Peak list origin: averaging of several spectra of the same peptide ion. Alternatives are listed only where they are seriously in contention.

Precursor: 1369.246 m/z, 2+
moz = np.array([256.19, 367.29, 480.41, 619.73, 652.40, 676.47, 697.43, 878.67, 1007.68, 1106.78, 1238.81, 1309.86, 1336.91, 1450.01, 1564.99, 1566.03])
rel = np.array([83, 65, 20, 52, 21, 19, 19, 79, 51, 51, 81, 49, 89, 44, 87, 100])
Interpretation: ALVRPLLDEVMVLDFVVGDAPTPASL
Chance of being right: 0.60
Matched peaks: b8 878.67, b9 1007.68, b10 1106.78, b12 1336.91, b13 1450.01, b14 1564.99, a3 256.19, b14 isotope 1566.03

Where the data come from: The sample was sourced from Zea mays. Method used for fragmentation: HCD. Low-resolution MS/MS; allow 0.5 m/z on fragment masses.